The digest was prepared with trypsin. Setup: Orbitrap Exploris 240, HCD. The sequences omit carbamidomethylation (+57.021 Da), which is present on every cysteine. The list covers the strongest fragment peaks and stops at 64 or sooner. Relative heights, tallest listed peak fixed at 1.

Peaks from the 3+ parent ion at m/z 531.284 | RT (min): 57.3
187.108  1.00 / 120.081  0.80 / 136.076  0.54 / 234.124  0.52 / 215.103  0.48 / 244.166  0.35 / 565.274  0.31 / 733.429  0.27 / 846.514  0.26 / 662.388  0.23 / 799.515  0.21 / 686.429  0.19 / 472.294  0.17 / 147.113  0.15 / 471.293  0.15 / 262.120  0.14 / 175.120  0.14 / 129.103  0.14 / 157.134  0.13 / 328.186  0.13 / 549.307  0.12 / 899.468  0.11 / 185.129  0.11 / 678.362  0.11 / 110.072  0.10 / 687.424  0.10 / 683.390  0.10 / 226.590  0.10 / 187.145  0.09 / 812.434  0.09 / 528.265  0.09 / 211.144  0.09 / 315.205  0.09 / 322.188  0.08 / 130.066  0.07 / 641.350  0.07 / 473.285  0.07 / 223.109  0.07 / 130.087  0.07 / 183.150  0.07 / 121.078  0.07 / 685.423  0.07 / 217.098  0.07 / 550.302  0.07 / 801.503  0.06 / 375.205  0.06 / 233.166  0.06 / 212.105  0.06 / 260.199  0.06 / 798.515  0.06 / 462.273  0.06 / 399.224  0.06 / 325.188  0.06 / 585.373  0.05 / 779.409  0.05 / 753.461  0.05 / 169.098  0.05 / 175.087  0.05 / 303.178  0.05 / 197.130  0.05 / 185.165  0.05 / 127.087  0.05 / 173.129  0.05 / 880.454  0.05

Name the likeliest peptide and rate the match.
LPTSEIATTINEFR
Reliability: confident
Other possibilities: -

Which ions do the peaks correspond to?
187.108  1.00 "?" / 120.081  0.80 "Imm-F" / 136.076  0.54 "?" / 234.124  0.52 "?" / 215.103  0.48 "?" / 244.166  0.35 "?" / 565.274  0.31 "y4" / 733.429  0.27 "?" / 846.514  0.26 "?" / 662.388  0.23 "?" / 799.515  0.21 "?" / 686.429  0.19 "?" / 472.294  0.17 "?" / 147.113  0.15 "?" / 471.293  0.15 "?" / 262.120  0.14 "?" / 175.120  0.14 "y1" / 129.103  0.14 "?" / 157.134  0.13 "?" / 328.186  0.13 "?" / 549.307  0.12 "?" / 899.468  0.11 "?" / 185.129  0.11 "?" / 678.362  0.11 "y5" / 110.072  0.10 "?" / 687.424  0.10 "?" / 683.390  0.10 "?" / 226.590  0.10 "?" / 187.145  0.09 "?" / 812.434  0.09 "?" / 528.265  0.09 "b5" / 211.144  0.09 "b2" / 315.205  0.09 "?" / 322.188  0.08 "y2" / 130.066  0.07 "?" / 641.350  0.07 "b6" / 473.285  0.07 "?" / 223.109  0.07 "?" / 130.087  0.07 "?" / 183.150  0.07 "a2" / 121.078  0.07 "?" / 685.423  0.07 "?" / 217.098  0.07 "?" / 550.302  0.07 "?" / 801.503  0.06 "?" / 375.205  0.06 "?" / 233.166  0.06 "?" / 212.105  0.06 "?" / 260.199  0.06 "?" / 798.515  0.06 "?" / 462.273  0.06 "?" / 399.224  0.06 "b4" / 325.188  0.06 "?" / 585.373  0.05 "?" / 779.409  0.05 "y6" / 753.461  0.05 "?" / 169.098  0.05 "?" / 175.087  0.05 "?" / 303.178  0.05 "?" / 197.130  0.05 "?" / 185.165  0.05 "?" / 127.087  0.05 "?" / 173.129  0.05 "?" / 880.454  0.05 "y7"
Probably mixed in: NFLTLPNIK [z=2] - y1 147.11, y2 260.20, b2 262.12, b3 375.21, y4 471.29, y6 685.42, y7 798.52